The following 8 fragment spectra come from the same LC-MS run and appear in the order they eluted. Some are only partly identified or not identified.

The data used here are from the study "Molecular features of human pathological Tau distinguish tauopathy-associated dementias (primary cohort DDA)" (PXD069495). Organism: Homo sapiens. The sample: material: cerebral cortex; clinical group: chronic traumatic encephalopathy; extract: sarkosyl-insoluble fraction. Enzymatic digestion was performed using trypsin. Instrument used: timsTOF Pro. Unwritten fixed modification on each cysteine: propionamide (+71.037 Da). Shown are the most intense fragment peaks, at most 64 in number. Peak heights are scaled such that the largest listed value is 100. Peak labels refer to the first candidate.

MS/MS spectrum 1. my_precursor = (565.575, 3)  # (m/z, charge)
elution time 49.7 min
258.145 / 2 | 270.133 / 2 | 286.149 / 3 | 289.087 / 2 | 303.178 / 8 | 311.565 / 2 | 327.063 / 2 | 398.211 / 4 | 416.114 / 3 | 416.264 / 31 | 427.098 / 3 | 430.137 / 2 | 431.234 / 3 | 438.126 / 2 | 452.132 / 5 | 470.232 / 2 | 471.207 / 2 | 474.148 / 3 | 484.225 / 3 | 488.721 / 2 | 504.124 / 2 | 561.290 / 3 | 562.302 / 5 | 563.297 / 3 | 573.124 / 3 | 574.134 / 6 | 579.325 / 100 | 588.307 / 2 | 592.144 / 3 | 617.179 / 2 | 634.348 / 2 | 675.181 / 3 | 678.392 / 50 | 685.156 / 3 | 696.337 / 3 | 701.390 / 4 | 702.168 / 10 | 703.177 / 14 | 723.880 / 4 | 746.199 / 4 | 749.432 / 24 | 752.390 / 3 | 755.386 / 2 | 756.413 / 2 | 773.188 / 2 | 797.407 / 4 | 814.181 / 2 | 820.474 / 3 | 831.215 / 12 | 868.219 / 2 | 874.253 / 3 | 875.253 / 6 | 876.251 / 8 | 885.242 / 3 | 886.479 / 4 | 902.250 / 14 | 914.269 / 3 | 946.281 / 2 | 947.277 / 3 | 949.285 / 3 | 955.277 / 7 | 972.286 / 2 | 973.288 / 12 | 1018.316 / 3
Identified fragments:
m/z 303.178: y2 +QR
m/z 416.264: y3 +I
m/z 579.325: y4 +Y
m/z 678.392: y5 +V
m/z 749.432: y6 +A
m/z 820.474: y7 +A
m/z 746.199: b6
m/z 875.253: b7 +E
m/z 946.281: b8 +A
m/z 286.149: y2-NH3
m/z 562.302: y4-NH3
Putative peptide: GQNTYEEAAVYIQR, carrying an iron(III) ion in place of three protons (+52.911 Da) at an undetermined site
Est. probability: 0.90
Could also be: n/a
Protein match: Guanine nucleotide-binding protein G(z) subunit alpha (GNAZ, P19086) | Location: 293-306 | Measured neutral mass: 1693.703 Da

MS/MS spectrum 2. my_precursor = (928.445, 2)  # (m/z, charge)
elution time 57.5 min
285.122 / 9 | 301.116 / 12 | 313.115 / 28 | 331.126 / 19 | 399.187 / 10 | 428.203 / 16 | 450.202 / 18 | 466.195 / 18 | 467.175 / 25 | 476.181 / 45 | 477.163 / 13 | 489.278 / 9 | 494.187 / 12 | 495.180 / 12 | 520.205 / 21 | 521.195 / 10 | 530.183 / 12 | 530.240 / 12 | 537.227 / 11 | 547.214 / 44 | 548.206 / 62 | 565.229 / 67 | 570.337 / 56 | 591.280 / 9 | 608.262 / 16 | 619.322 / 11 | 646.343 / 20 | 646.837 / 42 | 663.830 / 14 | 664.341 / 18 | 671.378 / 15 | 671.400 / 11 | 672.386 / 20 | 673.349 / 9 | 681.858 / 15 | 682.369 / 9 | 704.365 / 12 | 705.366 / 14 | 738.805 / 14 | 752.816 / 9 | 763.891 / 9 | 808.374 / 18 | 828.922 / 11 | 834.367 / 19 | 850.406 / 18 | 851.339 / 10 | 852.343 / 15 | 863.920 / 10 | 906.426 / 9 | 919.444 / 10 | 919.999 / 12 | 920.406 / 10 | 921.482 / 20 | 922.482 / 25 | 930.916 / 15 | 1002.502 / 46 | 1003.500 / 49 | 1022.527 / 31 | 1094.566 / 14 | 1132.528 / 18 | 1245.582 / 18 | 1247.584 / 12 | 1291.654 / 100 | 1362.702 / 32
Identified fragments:
m/z 570.337: y5
m/z 671.378: y6 +T
m/z 921.482: y8 +SY
m/z 1022.527: y9 +T
m/z 1291.654: y12 +PTA
m/z 646.343: y12²⁺
m/z 1362.702: y13 +A
m/z 681.858: y13²⁺
m/z 331.126: b3 +NN[Deamidated]T
m/z 494.187: b4 +Y
m/z 565.229: b5 +A
m/z 834.367: b8 +PTA
m/z 673.349: y13-NH3²⁺
m/z 313.115: b3-H2O
m/z 476.181: b4-H2O
m/z 477.163: b4-NH3
m/z 547.214: b5-H2O
m/z 548.206: b5-NH3
m/z 466.195: a4
m/z 919.444: prec-H2O²⁺
Putative peptide: NN[Deamidated]TYAPTATSYTPNLAR
Est. probability: 0.65
Could also be: N[Deamidated]NTYAPTATSYTPNLAR (0.25)
Positional isomers that this scan does not fully resolve.
Protein match: Gamma-aminobutyric acid receptor subunit alpha-1 (GABRA1, P14867) | Location: 365-381 | Measured neutral mass: 1854.875 Da

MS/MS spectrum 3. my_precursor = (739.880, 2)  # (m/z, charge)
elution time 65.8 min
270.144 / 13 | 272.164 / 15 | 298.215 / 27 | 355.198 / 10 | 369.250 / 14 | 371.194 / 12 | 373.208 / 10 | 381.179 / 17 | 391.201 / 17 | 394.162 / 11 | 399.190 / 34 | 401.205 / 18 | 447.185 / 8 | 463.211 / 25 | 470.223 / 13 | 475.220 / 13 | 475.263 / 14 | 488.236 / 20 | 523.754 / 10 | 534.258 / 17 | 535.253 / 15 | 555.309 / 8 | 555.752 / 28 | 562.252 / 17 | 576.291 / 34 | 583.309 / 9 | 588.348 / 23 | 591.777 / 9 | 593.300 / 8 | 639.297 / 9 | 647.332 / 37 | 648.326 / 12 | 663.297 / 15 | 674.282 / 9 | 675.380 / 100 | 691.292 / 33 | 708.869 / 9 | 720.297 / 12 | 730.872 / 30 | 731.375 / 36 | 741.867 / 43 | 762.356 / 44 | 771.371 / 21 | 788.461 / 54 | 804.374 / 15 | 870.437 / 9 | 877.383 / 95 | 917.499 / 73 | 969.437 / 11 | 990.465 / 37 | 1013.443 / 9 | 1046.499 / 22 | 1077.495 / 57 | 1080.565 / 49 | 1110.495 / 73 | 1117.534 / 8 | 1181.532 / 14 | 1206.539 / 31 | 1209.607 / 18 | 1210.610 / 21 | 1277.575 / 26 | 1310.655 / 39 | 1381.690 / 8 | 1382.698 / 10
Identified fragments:
m/z 475.263: y4
m/z 588.348: y5 +L
m/z 675.380: y6 +S
m/z 788.461: y7 +I
m/z 917.499: y8 +E
m/z 1080.565: y9 +Y
m/z 1209.607: y10 +E
m/z 1310.655: y11 +T
m/z 1381.690: y12 +A
m/z 270.144: b3 +PAT
m/z 399.190: b4 +E
m/z 562.252: b5 +Y
m/z 691.292: b6 +E
m/z 804.374: b7 +I
m/z 381.179: b4-H2O
m/z 371.194: a4
m/z 534.258: a5
m/z 663.297: a6
m/z 730.872: prec-H2O²⁺
m/z 394.162: int TEY
m/z 731.375: prec-H2O²⁺ isotope
m/z 1210.610: y10 isotope
m/z 1382.698: y12 isotope
Putative peptide: PATEYEISLNSVR
Est. probability: 0.99
Could also be: n/a
Matched intensity: 42% | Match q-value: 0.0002 | Protein match: Tenascin-R (TNR, Q92752) | Location: 925-937 | Measured neutral mass: 1477.745 Da | Peptide ends: one end was not made by the enzyme

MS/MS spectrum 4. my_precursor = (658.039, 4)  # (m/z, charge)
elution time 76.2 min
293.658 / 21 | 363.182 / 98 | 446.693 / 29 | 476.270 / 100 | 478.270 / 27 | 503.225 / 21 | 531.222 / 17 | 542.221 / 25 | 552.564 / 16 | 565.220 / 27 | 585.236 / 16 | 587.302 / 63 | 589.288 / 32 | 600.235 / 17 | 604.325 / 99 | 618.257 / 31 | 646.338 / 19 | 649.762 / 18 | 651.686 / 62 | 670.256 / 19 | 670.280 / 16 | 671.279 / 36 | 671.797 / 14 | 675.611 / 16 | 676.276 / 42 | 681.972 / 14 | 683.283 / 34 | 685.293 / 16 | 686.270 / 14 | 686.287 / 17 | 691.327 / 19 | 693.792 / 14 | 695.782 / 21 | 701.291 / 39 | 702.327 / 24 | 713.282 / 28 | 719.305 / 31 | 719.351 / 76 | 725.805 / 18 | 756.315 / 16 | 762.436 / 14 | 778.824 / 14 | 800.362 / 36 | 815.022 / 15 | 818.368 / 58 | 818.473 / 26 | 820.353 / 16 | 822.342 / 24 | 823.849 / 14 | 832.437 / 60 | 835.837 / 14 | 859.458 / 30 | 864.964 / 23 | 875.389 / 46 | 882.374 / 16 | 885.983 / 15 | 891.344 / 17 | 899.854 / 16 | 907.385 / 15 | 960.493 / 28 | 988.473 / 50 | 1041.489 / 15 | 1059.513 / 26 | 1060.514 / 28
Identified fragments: nothing assigned
Putative peptide: unassigned
Measured neutral mass: 2628.127 Da

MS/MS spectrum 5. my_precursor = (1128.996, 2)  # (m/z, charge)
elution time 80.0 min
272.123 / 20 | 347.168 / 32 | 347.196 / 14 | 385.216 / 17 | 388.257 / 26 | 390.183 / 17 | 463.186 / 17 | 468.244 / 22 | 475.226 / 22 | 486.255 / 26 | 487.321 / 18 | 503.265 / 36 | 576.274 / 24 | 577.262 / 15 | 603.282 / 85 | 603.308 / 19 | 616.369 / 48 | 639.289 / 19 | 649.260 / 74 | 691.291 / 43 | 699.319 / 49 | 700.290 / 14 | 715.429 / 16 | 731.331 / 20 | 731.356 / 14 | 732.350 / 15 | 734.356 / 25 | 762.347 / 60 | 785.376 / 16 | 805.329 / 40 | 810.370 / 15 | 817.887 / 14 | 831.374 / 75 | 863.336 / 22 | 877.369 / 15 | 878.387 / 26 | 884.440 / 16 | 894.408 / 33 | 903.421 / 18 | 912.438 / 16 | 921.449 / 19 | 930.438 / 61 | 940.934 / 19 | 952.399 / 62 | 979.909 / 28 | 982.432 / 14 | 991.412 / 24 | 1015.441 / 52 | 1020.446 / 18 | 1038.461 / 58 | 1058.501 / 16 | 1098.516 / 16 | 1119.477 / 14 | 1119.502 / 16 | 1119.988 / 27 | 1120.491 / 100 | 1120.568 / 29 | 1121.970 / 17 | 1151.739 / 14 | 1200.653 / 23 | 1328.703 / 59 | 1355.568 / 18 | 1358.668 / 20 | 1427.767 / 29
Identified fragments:
m/z 347.168: y3 +GN[Deamidated]R
m/z 475.226: y4 +Q
m/z 603.282: y6 +GA
m/z 731.331: y7 +Q
m/z 894.408: y8 +Y
m/z 1038.461: y10 +GS
m/z 576.274: y11²⁺ +L
m/z 691.291: y13²⁺ +DD
m/z 463.186: b4
m/z 649.260: b5 +W
m/z 762.347: b6 +L
m/z 991.412: b8 +ND
m/z 877.369: y8-NH3
m/z 1020.446: y10-H2O
m/z 1119.988: prec-H2O²⁺
m/z 1120.491: prec-NH3²⁺
Putative peptide: AFEDWLNDDLGSYQGAQGN[Deamidated]R
Est. probability: 0.75
Could also be: AFEDWLNDDLGSYQGAQGNR[Deamidated] (0.10)
Positional isomers that this scan does not fully resolve.
Protein match: ADP-ribosylation factor GTPase-activating protein 1 (ARFGAP1, Q8N6T3) | Location: 163-182 | Measured neutral mass: 2255.977 Da

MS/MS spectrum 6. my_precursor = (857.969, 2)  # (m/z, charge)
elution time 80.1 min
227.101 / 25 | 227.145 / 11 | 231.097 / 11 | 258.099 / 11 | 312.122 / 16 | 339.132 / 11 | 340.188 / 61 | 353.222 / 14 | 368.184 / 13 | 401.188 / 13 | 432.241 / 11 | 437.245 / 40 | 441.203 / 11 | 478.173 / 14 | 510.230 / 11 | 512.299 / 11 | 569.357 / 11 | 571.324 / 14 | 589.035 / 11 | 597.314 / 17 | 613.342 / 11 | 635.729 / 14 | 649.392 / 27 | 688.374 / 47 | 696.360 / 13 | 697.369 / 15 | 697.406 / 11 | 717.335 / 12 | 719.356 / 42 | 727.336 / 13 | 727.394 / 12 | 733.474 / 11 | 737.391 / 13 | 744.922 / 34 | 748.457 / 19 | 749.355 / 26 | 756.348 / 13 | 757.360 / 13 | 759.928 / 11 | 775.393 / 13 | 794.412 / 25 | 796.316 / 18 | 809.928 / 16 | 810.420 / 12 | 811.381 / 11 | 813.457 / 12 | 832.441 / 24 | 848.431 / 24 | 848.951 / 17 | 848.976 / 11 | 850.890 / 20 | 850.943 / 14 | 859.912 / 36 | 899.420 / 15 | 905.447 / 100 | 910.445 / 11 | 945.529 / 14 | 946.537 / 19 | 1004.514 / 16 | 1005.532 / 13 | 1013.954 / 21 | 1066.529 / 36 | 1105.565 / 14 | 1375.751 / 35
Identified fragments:
m/z 1066.529: y9
m/z 1375.751: y12 +PLV
m/z 688.374: y12²⁺
m/z 744.922: y13²⁺ +L
m/z 227.101: b2 +PE
m/z 340.188: b3 +L
m/z 437.245: b4 +P
m/z 649.392: b6 +LV
m/z 748.457: b7 +V
m/z 848.951: prec-H2O²⁺
Putative peptide: PELPLVVEDKVEGYK
Est. probability: 0.35
Could also be: something unlisted (0.65)
Measured neutral mass: 1713.923 Da

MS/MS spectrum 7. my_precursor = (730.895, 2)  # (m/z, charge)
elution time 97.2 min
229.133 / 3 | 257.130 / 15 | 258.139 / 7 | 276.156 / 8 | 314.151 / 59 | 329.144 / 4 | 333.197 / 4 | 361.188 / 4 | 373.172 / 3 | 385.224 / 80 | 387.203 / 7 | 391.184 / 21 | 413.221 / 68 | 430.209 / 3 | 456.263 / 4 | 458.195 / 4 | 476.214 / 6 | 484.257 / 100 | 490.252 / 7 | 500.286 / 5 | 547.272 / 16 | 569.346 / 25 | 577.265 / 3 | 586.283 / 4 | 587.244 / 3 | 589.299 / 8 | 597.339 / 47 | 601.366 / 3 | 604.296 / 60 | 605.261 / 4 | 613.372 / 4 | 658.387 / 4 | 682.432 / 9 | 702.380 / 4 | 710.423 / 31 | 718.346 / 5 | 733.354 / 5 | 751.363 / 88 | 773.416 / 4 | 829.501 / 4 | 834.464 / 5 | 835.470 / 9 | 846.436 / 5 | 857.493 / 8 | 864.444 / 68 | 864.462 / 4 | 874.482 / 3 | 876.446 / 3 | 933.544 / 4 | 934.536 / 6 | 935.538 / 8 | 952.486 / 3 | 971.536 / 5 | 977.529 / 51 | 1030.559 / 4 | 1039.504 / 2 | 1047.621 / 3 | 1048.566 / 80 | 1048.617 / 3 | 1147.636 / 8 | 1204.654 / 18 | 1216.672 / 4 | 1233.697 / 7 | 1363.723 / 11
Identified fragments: nothing assigned
Putative peptide: no reliable match
Measured neutral mass: 1459.775 Da

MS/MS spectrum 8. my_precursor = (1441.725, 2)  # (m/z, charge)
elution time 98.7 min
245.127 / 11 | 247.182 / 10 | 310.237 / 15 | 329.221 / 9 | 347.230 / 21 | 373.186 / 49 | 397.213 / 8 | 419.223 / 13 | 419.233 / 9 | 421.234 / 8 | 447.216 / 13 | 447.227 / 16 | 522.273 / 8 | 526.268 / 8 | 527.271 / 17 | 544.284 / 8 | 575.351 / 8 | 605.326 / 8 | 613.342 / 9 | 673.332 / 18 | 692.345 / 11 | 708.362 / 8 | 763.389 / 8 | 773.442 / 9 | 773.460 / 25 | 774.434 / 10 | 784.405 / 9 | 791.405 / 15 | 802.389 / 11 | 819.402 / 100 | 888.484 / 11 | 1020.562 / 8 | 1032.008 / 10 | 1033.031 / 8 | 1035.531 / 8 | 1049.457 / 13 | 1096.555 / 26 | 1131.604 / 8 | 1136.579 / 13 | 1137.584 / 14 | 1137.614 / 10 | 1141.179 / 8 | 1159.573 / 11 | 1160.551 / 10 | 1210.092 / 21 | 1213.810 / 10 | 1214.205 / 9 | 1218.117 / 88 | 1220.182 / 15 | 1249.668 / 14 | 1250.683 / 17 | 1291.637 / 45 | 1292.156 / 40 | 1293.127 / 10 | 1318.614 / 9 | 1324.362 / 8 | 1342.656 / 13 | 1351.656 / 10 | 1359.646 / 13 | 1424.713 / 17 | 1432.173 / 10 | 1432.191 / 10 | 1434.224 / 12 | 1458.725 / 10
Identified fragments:
m/z 347.230: y3 +TVK
m/z 575.351: y5 +N[Deamidated]L
m/z 774.434: y7 +QA
m/z 1137.584: y10 +TFD
m/z 1250.683: y11 +I
m/z 1424.713: y12 +C
m/z 1096.555: y20²⁺
m/z 1292.156: y23²⁺ +FPF
m/z 447.227: b4
m/z 544.284: b5 +P
m/z 819.402: b7 +FQ
m/z 1159.573: b11
m/z 1359.646: b13 +AE
m/z 1458.725: b14 +V
m/z 329.221: y3-H2O
m/z 1210.092: y22-NH3²⁺
m/z 526.268: b5-H2O
m/z 673.332: b6-H2O
m/z 802.389: b7-NH3
m/z 1342.656: b13-NH3
m/z 419.233: a4
m/z 373.186: int PFQ
Putative peptide: EAVFPFQPGSVAEVCITFDQAN[Deamidated]LTVK
Est. probability: 0.60
Could also be: something unlisted (0.40)
Measured neutral mass: 2881.435 Da